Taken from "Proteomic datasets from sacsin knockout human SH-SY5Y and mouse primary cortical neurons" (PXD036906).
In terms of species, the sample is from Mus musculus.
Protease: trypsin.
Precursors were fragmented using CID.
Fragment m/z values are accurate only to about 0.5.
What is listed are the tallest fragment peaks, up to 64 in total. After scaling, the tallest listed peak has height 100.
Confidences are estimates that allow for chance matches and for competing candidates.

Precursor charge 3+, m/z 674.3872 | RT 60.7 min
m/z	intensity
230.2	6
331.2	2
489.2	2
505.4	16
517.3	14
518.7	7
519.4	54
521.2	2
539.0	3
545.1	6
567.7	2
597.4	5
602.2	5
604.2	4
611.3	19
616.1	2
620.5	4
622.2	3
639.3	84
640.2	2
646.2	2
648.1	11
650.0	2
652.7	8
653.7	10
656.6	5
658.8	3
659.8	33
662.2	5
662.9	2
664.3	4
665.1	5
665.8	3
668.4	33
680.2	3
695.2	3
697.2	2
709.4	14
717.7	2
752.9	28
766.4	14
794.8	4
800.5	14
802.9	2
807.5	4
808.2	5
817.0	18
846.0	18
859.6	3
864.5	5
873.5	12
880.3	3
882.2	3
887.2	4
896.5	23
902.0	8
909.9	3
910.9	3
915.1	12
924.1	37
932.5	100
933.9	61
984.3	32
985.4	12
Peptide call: [TMT6plex]-TGEYK[TMT6plex]PSPVNTLTR
Estimated probability: 99%
Mods: a TMT 6/10/11-plex tag on the N-terminus and a TMT 6/10/11-plex tag on K5; Monoisotopic mass: 2020.1359 Da; Precursor mass error: +1.9 ppm; Backbone bonds with an ion: 11 of 13; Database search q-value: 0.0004; Taxon: Mus musculus; Precursor neutral mass: 2020.140 Da; Order taken from the database: G2-E3, P6-S7
Peaks accounted for:
mz,ion
800.5,y7
984.3,y9
752.9,y11++
846.0,y13++
331.2,b1
517.3,b3
680.2,b4
519.4,b5++
611.3,b7++
659.8,b8++
709.4,b9++
766.4,b10++
817.0,b11++
873.5,b12++
924.1,b13++
915.1,b13-H2O++
489.2,a3
668.4,p-H2O+++
985.4,y9 isotope